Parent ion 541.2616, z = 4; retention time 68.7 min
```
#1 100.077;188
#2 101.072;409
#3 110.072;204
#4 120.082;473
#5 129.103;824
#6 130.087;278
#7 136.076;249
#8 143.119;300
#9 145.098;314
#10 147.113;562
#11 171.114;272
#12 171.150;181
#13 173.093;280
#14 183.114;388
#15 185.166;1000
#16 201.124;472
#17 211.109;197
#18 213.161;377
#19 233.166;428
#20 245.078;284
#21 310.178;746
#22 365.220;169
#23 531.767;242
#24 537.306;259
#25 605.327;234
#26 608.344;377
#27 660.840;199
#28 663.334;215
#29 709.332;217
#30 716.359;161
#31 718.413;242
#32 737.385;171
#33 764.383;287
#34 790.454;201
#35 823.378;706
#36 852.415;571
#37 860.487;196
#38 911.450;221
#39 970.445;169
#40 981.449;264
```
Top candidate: IVVADKESDSHWQQNDYK
Posterior probability: 60%
Could also be: none of these, 40%
Neutral mass: 2161.017 Da
Peak identities:
Imm-Q	101.072
Imm-H	110.072
y1-18	129.103
y1-17	130.087
Imm-Y	136.076
y1	147.113
a2	185.166
b2	213.161
y2	310.178
y7	981.449

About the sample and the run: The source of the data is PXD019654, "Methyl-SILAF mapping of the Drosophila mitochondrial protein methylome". This sample is of Drosophila melanogaster origin. The study maps mitochondrial protein methylation in Drosophila larvae using stable isotope labelling of amino acids in flies (methyl-SILAF) on holidic food. These runs appear to test whether folate species contribute methyl groups to proteins: larvae were fed heavy-labelled serine and total lysates were compared with a background run. Digestion protease: trypsin. Fragment ions were generated by HCD.